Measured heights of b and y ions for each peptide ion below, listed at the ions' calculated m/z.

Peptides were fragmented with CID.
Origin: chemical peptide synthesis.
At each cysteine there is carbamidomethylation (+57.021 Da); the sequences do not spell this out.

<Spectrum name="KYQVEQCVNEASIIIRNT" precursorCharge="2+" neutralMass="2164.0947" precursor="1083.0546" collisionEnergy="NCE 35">
<mz_values>390.210 420.224 503.294 519.293 575.271 615.346 616.378 648.335 675.311 695.361 729.462 759.391 775.369 776.394 816.494 831.911 873.446 887.531 888.453 936.424 937.475 966.504 1016.573 1023.525 1035.493 1130.616 1149.536 1229.685 1278.578 1349.615 1389.715 1436.647 1517.774 1549.732 1646.817 1662.816 1745.885 1775.900 1873.944</mz_values>
<intensity_values>18 4 23 5 1 2 42 5 1 4 20 9 5 12 41 7 8 39 14 23 14 37 31 100 19 51 11 24 14 17 40 8 35 30 29 16 17 11 1</intensity_values>
<label>"y3+" "b3+" "y4+" "b4+" "b9++" "y11++" "y5+" "b5+" "b11++" "y12++" "y6+" "y13++" "b13++" "b6+" "y7+" "b14++" "y15++" "y8+" "b15++" "b7+" "y16++" "b16++" "y9+" "b17++" "b8+" "y10+" "b9+" "y11+" "b10+" "b11+" "y12+" "b12+" "y13+" "b13+" "y14+" "b14+" "y15+" "b15+" "y16+"</label>
</Spectrum>

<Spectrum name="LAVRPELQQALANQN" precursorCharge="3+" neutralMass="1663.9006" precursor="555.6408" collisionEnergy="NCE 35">
<mz_values>185.128 220.653 261.119 269.179 284.197 333.700 375.162 390.242 440.298 446.199 454.272 518.301 537.351 559.283 610.362 630.321 645.880 666.393 691.363 702.902 740.897 758.379 766.931 776.416 779.477 886.438 907.536 999.522 1035.595 1106.632 1219.716 1290.753 1404.796</mz_values>
<intensity_values>5 1 2 1 1 1 6 2 3 8 14 22 12 1 37 4 33 2 2 16 9 14 100 1 2 1 3 1 1 1 1 1 1</intensity_values>
<label>"b2+" "b4++" "y2+" "b5++" "b3+" "b6++" "y3+" "b7++" "b4+" "y4+" "b8++" "b9++" "b5+" "y5+" "b11++" "y6+" "b12++" "b6+" "y12++" "b13++" "y13++" "y7+" "b14++" "y14++" "b7+" "y8+" "b8+" "y9+" "b9+" "b10+" "b11+" "b12+" "b13+"</label>
</Spectrum>

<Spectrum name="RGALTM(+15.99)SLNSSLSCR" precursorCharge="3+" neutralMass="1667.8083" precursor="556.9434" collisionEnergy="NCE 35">
<mz_values>175.119 211.594 214.130 268.136 285.167 311.652 335.150 355.169 367.187 398.251 412.190 422.182 423.729 480.750 499.299 512.248 524.266 535.266 567.782 622.298 624.324 636.290 646.334 667.840 692.832 709.330 728.350 733.366 747.856 823.373 846.450 936.457 960.493 1023.489 1047.525 1134.557</mz_values>
<intensity_values>7 1 3 10 3 6 18 12 17 9 29 100 81 92 6 17 84 88 24 47 55 36 12 32 64 47 9 26 13 79 21 2 7 2 2 1</intensity_values>
<label>"y1+" "y3++" "b2+" "y4++" "b3+" "y5++" "y2+" "y6++" "b7++" "b4+" "y7++" "y3+" "b8++" "b9++" "b5+" "y9++" "b10++" "y4+" "b11++" "y5+" "b12++" "y11++" "b6+" "b13++" "y12++" "y6+" "y13++" "b7+" "b14++" "y7+" "b8+" "y8+" "b9+" "y9+" "b10+" "b11+"</label>
</Spectrum>

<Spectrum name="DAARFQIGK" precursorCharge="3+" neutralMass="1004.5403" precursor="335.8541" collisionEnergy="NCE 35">
<mz_values>147.113 159.113 187.071 204.134 207.608 223.142 258.108 281.143 296.676 317.218 345.172 374.727 401.714 410.245 414.210 430.225 445.277 445.764 561.278 592.345 689.337</mz_values>
<intensity_values>1 14 14 3 1 1 3 1 1 9 2 10 3 100 1 1 4 4 1 1 1</intensity_values>
<label>"y1+" "y3++" "b2+" "y2+" "b4++" "y4++" "b3+" "b5++" "y5++" "y3+" "b6++" "y6++" "b7++" "y7++" "b4+" "b8++" "y4+" "y8++" "b5+" "y5+" "b6+"</label>
</Spectrum>

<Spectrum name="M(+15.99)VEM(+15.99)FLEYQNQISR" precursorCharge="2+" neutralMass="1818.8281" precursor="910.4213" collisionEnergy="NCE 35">
<mz_values>262.151 375.235 376.154 503.294 519.254 523.189 575.796 617.337 649.330 670.258 722.848 745.395 783.342 787.369 836.904 908.458 912.384 1037.501 1075.448 1150.585 1203.506 1297.654 1317.549 1444.689 1445.608 1558.692 1573.732 1645.724 1672.800</mz_values>
<intensity_values>7 16 12 15 5 10 1 59 1 16 2 61 36 8 2 1 4 100 32 51 27 29 9 20 27 24 13 7 1</intensity_values>
<label>"y2+" "y3+" "b3+" "y4+" "y8++" "b4+" "y9++" "y5+" "y10++" "b5+" "y11++" "y6+" "b6+" "y12++" "y13++" "y7+" "b7+" "y8+" "b8+" "y9+" "b9+" "y10+" "b10+" "y11+" "b11+" "b12+" "y12+" "b13+" "y13+"</label>
</Spectrum>

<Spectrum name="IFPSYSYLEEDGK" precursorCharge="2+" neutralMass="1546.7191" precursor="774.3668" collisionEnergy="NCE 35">
<mz_values>261.160 319.161 358.213 427.201 445.245 448.204 470.717 552.248 577.246 595.764 608.308 644.291 690.330 695.340 717.825 853.394 858.403 940.426 971.487 1100.530 1103.489 1190.521 1229.573 1287.574 1344.599 1401.621 1434.642</mz_values>
<intensity_values>3 1 1 1 1 1 1 1 1 1 1 100 1 1 4 1 1 3 1 1 2 1 1 22 1 1 1</intensity_values>
<label>"b2+" "y3+" "b3+" "y7++" "b4+" "y4+" "y8++" "y9++" "y5+" "y10++" "b5+" "y11++" "y6+" "b6+" "y12++" "y7+" "b7+" "y8+" "b8+" "b9+" "y9+" "y10+" "b10+" "y11+" "b11+" "b12+" "y12+"</label>
</Spectrum>

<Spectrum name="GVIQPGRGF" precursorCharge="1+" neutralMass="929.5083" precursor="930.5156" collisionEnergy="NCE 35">
<mz_values>270.181 379.209 398.240 436.230 495.293 533.283 552.314 661.342 708.415 765.437 774.426 873.494</mz_values>
<intensity_values>2 5 5 2 2 64 3 14 100 29 17 3</intensity_values>
<label>"b3+" "y3+" "b4+" "y4+" "b5+" "y5+" "b6+" "y6+" "b7+" "b8+" "y7+" "y8+"</label>
</Spectrum>

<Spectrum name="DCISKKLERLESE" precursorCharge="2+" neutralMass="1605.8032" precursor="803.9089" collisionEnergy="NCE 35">
<mz_values>235.092 276.065 364.135 389.149 423.231 438.227 476.181 477.219 502.275 565.803 566.322 604.276 609.838 622.345 633.320 666.380 686.866 732.371 746.395 762.363 845.455 875.447 974.498 1003.542 1130.599 1131.637 1218.669 1243.683 1331.753 1372.725 1459.757</mz_values>
<intensity_values>1 6 1 4 2 1 5 2 2 6 6 4 17 11 24 13 38 8 100 22 5 27 10 34 5 10 14 2 9 2 1</intensity_values>
<label>"y2+" "b2+" "y3+" "b3+" "b7++" "y7++" "b4+" "y4+" "y8++" "b9++" "y9++" "b5+" "y10++" "b10++" "y5+" "y11++" "b11++" "b6+" "y12++" "y6+" "b7+" "y7+" "b8+" "y8+" "b9+" "y9+" "y10+" "b10+" "y11+" "b11+" "b12+"</label>
</Spectrum>

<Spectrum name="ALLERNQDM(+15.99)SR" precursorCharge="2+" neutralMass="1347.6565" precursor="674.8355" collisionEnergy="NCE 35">
<mz_values>262.151 292.182 298.213 326.640 349.203 383.661 409.186 413.233 427.255 461.712 524.213 526.233 544.264 582.775 583.356 587.780 652.272 697.399 766.315 825.458 922.416 940.485 1051.458 1087.520 1164.543 1174.552</mz_values>
<intensity_values>2 1 1 1 1 1 38 1 1 12 2 1 1 1 4 2 3 2 5 3 1 100 1 3 1 3</intensity_values>
<label>"y2+" "b5++" "b3+" "y5++" "b6++" "y6++" "y3+" "b7++" "b4+" "y7++" "y4+" "y8++" "b9++" "y9++" "b5+" "b10++" "y5+" "b6+" "y6+" "b7+" "y7+" "b8+" "y8+" "b9+" "y9+" "b10+"</label>
</Spectrum>